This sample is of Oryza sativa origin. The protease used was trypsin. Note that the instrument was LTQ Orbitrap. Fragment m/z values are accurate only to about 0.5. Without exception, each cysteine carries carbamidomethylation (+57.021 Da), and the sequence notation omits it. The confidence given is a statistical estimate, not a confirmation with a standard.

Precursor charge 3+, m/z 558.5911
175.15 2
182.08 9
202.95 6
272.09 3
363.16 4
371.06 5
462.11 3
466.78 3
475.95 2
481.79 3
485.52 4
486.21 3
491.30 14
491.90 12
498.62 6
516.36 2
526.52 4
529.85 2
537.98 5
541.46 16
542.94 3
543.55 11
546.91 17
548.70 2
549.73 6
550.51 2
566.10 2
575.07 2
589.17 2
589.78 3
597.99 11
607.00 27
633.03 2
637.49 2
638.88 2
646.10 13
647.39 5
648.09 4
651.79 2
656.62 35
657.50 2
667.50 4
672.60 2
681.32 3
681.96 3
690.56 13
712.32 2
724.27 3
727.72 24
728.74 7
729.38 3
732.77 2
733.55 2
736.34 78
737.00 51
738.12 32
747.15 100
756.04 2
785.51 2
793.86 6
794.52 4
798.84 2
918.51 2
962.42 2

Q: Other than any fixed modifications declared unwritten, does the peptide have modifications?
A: No, there is none to report.

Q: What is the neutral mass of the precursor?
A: 1672.751 Da; that is (m/z − 1.00728) times 3.

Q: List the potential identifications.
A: SDCVIHTHKEGDLY
Posterior probability: 99%
Other candidates: n/a

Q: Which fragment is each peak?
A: b13^2 = 747.15, y12^2 = 736.34, y11^2 = 656.62, y10^2 = 607.00, y12-H2O^2 or y12-NH3^2 = 727.72, y9-H2O^2 = 541.46, y12^3 = 491.30, b12^2 = 690.56, y10-H2O^2 = 597.99, y1 = 182.08, y13^2 = 793.86, b2 = 202.95, b3 = 363.16, y8^2 = 481.79, y6 = 724.27, b4 = 462.11, b6 = 712.32, b8^2 = 475.95, b11^2 = 633.03, y8 = 962.42, a2 = 175.15

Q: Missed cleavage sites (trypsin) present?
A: 1 in total, after K9.

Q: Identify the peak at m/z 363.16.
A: The identity of the m/z 363.16 peak is b3: the first 3 residues (SDC), charge 1+.

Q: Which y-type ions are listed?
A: y1, y6, y8, y10, y11, y12 and y13.

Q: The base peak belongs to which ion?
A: For m/z 747.15, the assignment is b13^2: the first 13 residues (SDCVIHTHKEGDL), charge 2+.